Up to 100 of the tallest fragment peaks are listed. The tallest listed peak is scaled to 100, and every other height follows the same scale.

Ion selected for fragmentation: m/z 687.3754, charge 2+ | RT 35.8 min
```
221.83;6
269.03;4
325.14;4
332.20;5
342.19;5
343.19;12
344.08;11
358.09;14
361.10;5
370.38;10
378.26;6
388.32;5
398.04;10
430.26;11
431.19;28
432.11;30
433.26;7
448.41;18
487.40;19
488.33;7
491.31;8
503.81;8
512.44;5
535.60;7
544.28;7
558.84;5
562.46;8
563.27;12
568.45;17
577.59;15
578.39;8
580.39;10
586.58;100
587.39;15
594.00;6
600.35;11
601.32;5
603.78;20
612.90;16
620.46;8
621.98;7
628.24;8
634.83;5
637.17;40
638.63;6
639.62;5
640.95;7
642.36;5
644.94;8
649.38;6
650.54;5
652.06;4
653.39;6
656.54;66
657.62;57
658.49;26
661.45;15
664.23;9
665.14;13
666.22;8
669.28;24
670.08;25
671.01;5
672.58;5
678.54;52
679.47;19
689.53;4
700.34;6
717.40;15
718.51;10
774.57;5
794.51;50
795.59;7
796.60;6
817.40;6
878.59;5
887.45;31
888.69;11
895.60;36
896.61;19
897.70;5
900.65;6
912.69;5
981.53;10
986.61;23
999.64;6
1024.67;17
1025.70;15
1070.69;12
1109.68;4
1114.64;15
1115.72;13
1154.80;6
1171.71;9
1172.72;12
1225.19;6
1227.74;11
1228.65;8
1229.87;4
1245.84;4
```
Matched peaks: y3 (388.32); y4 (487.40); y5 (600.35); y7 (794.51); y7^2 (398.04); y8 (895.60); y8^2 (448.41); y9 (1024.67); y10 (1171.71); y10^2 (586.58); y11^2 (637.17); b5 (580.39); b6 (717.40); b8 (887.45); b9 (986.61); b10 (1114.64); b11 (1227.74); y3-H2O (370.38); y8-NH3 (878.59); b3-H2O (332.20); b5-H2O (562.46); p-H2O^2 (678.54); y4 iso1 (488.33); y5 iso1 (601.32); y7 iso1 (795.59); y8 iso1 (896.61); b10 iso1 (1115.72); b11 iso1 (1228.65)
Top hit: TTFETHGIVQIK 99%
Monoisotopic mass: 1372.7351 Da
Matched intensity: 41%
Bonds covered: 11 of 11
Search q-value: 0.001
Protein: Uncharacterized protein (ACA1_323420, L8H326)
Observed mass: 1372.736 Da
Order not shown by the fragments: none

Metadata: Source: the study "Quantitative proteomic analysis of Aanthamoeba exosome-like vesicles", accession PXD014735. The sample was taken from Acanthamoeba castellanii. The study characterises extracellular vesicles released by the free-living amoeba Acanthamoeba castellanii and tests their effects on host cells. Vesicles purified from culture supernatant were profiled by label-free LC-MS/MS proteomics in a single run. The sample: strain: ATCC 30010; material: extracellular vesicles from culture supernatant; medium: PYG medium (proteose peptone yeast extract glucose); extract: exosome-like vesicle protein, trypsin digest, desalted. Protease: trypsin. The measurements used LTQ Orbitrap as the mass spectrometer and CID for fragmentation. The fragment scans are low resolution (about ±0.5 m/z).